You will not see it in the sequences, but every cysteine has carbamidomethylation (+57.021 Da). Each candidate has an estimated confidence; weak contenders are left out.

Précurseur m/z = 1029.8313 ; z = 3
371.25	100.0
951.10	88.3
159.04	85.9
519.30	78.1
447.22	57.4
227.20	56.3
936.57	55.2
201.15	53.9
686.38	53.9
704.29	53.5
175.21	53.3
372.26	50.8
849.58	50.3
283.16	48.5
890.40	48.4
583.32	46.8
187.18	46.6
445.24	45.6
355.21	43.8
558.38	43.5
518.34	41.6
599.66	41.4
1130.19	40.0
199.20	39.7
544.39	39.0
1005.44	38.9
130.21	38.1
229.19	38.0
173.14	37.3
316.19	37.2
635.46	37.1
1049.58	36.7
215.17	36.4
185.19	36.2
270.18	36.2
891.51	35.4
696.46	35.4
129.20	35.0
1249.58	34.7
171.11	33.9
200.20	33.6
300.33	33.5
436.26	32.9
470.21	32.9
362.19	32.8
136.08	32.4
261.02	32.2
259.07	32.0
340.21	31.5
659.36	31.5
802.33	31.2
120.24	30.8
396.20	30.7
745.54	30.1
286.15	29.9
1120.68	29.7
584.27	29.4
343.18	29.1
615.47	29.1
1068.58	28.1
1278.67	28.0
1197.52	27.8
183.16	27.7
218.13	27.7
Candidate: ILFEEIGPGQLVTVDVEGWDGEGQGEDAK
Est. probability: 90%
Elemental formula: C136H207N33O49
Calculated monoisotopic mass: 3086.4720 Da
Error: +0.0 ppm
Intensity explained: 24%
Bonds covered: 9 of 28
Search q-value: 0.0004
From protein: ATP-dependent Clp protease ATP-binding subunit ClpC1 (clpC1, A0R574)
Location: 789-817
Order not fixed by the main ion series: F3-I6, P8-L11, V12-W19, G21-E22, G23-Q24, G25-D27, A28-K29
Annotated peaks: immonium F (120.24), y1-18 (129.20), immonium W (159.04), a2 (199.20), y2 (218.13), b2 (227.20), y5 (519.30), y7 (704.29), b6 (745.54), b7 (802.33), y9 (890.40), y9 M+1 (891.51), y10 (1005.44), b11 (1197.52), b12-18 (1278.67)

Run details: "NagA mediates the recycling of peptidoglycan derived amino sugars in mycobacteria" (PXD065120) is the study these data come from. The material is from Mycolicibacterium smegmatis. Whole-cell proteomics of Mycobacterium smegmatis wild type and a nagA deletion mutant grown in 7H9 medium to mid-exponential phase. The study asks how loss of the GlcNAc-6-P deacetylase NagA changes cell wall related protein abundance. Experimental condition: material: whole cells; medium: Middlebrook 7H9; time: mid-exponential phase (OD600 0.8); genotype: wild type. Digestion: trypsin. The experiment used Orbitrap Fusion as its mass spectrometer. Fragment m/z values are accurate only to about 0.5.